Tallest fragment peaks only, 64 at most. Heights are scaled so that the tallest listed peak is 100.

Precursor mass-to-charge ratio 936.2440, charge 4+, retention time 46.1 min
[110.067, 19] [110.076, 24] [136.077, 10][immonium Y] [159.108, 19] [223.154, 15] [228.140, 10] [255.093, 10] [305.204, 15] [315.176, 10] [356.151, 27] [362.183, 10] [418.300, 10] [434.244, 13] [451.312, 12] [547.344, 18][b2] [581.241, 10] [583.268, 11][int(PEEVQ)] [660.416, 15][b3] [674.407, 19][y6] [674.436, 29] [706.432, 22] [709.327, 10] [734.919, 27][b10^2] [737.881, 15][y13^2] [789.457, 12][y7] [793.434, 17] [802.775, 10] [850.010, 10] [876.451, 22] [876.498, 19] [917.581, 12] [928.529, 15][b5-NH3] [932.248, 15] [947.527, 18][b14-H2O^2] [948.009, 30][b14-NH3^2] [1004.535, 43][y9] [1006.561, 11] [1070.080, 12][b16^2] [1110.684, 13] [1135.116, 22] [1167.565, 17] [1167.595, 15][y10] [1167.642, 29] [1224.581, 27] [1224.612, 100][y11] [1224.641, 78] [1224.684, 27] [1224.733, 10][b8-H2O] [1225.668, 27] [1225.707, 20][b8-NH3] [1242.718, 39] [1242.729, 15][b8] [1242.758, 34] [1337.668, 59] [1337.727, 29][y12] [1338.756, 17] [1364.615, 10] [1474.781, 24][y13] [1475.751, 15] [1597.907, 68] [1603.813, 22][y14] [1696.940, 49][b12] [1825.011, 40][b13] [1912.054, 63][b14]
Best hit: [iTRAQ8plex]-ELLREPLSPEEVQSVQEHLGYQSDSLLSVR (98%)
Mods: an iTRAQ 8-plex tag on the N-terminus
Calculated mass: 3740.9528 Da
Explained intensity: 42%
Cleavages seen: 15 of 29
Source protein: Anamorsin (CIAPIN1, A0ABI7VW82)

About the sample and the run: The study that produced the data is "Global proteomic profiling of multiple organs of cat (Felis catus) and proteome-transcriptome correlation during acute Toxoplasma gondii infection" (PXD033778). Sample organism: Felis catus. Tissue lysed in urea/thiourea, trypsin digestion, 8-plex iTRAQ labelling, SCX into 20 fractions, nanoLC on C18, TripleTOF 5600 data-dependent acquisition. The sample: time: 7 days post-infection. The protein sample was treated with trypsin for digestion. The instrument was TripleTOF 5600.